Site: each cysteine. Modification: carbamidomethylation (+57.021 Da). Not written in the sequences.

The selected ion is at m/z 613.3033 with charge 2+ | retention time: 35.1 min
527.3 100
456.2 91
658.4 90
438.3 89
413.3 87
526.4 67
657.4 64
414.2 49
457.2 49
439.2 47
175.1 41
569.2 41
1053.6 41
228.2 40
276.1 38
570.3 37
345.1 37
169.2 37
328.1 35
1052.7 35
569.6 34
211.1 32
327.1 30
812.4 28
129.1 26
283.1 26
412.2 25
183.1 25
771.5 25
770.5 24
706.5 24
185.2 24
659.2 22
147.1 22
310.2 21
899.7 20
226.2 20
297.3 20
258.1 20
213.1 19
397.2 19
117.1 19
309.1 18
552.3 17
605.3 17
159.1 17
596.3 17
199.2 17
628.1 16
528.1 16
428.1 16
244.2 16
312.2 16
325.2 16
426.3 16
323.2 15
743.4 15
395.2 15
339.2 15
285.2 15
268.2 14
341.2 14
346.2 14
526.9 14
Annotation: b4 at 456.2; b4-18 at 438.3; y3 at 413.3; y4 or b9^2+ at 526.4; y5 at 657.4; y1 at 175.1; b5 at 569.2; y2 at 276.1; b3 at 328.1; y6 at 770.5; b3-18 at 310.2; y2-18 at 258.1; b5-17 at 552.3; b2 at 199.2; a4 at 428.1; y3-18 at 395.2
Best hit: (pyro)-QSEQLMIHTR
Estimated probability: 99%
Modified residues: cyclisation to pyroglutamate on the N-terminus
Monoisotopic mass: 1224.5921 Da
Mass error: -0.0 ppm
Intensity explained: 34%
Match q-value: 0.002
Source protein: Zinc finger and SCAN domain-containing protein 10 (Zscan10, Q3URR7)
Position in protein: 535-544
Species: Mus musculus
Neutral mass: 1224.592 Da
Order not shown by the fragments: Q1-S2, M6-I7

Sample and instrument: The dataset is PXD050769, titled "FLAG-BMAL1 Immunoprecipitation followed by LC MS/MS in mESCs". The sample under study is from Mus musculus. Sample details: strain: embryonic stem cells; material: nuclear extract; genotype: FLAG-BMAL1 expressing; treatment: anti-FLAG immunoprecipitation; extract: anti-FLAG pull-down, on-bead tryptic digest. Enzyme: trypsin. The instrument was LTQ Orbitrap, and the fragmentation method was HCD. The fragment scans are low resolution (about ±0.5 m/z).